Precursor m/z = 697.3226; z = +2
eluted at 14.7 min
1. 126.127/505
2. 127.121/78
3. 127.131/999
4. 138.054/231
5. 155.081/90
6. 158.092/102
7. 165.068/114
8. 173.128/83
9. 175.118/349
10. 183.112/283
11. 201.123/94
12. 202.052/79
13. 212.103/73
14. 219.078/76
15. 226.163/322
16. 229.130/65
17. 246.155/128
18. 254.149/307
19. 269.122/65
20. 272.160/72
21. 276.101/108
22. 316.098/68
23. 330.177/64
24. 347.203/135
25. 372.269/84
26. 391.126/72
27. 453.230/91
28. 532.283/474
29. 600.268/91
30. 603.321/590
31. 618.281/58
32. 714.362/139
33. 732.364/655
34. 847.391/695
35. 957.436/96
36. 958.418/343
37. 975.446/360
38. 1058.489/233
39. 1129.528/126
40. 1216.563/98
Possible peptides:
  LSAM(+15.99)QDEAGQTAR (confidence 99%)
Mods: oxidation on M4; Molecular formula: C54H92N18O23S; Error: +0.2 ppm; Intensity explained: 63%; Cleavages seen: 10 of 12; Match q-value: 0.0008; Species: Actinosynnema pretiosum; Observed mass: 1392.631 Da; Stretches of unproven order: L1-S2, G9-Q10
Labelled peaks:
1. 126.127/505 n/a
2. 127.121/78 n/a
3. 127.131/999 n/a
4. 138.054/231 n/a
5. 155.081/90 n/a
6. 158.092/102 y1-NH3
7. 165.068/114 n/a
8. 173.128/83 a2
9. 175.118/349 y1
10. 183.112/283 b2-H2O
11. 201.123/94 b2
12. 202.052/79 n/a
13. 212.103/73 n/a
14. 219.078/76 internal AM(+15.99)
15. 226.163/322 n/a
16. 229.130/65 y2-NH3
17. 246.155/128 y2
18. 254.149/307 b3-H2O
19. 269.122/65 n/a
20. 272.160/72 b3
21. 276.101/108 internal M(+15.99)Q
22. 316.098/68 n/a
23. 330.177/64 y3-NH3
24. 347.203/135 y3
25. 372.269/84 n/a
26. 391.126/72 internal M(+15.99)QD
27. 453.230/91 n/a
28. 532.283/474 y5
29. 600.268/91 n/a
30. 603.321/590 y6
31. 618.281/58 n/a
32. 714.362/139 n/a
33. 732.364/655 y7
34. 847.391/695 y8
35. 957.436/96 y9-H2O
36. 958.418/343 y9-NH3
37. 975.446/360 y9
38. 1058.489/233 y10-CH4SO
39. 1129.528/126 y11-CH4SO
40. 1216.563/98 n/a

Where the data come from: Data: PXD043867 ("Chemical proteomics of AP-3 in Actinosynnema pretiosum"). The sample derives from Actinosynnema pretiosum. Recorded for this sample: strain: ATCC 31280; material: mycelium cell lysate; genotype: wild type; extract: photoaffinity probe pull-down, streptavidin enrichment; tmt mix: dead-YNE control probe (126) and QG-YNE AP-3 probe (127). Digested with trypsin. Spectra from Orbitrap Fusion Lumos, fragmentation method HCD.